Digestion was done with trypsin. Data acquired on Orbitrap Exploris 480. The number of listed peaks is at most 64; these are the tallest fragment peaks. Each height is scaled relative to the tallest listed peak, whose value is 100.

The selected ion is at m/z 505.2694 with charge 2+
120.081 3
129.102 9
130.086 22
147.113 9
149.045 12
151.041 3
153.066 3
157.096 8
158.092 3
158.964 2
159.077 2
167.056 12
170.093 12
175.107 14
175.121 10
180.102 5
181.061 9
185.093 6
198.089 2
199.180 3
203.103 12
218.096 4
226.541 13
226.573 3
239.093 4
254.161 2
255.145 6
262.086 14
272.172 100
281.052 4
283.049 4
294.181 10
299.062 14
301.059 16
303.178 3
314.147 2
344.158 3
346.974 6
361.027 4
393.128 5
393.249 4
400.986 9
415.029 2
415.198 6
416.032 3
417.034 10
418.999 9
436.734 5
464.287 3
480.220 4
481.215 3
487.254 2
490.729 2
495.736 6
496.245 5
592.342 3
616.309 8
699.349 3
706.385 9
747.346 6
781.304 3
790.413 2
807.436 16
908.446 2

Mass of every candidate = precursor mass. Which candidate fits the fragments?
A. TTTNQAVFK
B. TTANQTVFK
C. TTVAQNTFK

Best fit: A
Matched b and y ions per candidate: 8 for A, 5 for B and 4 for C.

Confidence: 0.99
Annotation: 120.081 = immonium F; 129.102 = y(1)-H2O; 130.086 = y(1)-NH3; 147.113 = y(1); 175.107 = a(2); 185.093 = b(2)-H2O; 203.103 = b(2); 294.181 = y(2); 314.147 = internal NQA; 344.158 = internal TNQ; 393.249 = y(3); 464.287 = y(4); 592.342 = y(5); 706.385 = y(6); 790.413 = y(7)-NH3; 807.436 = y(7)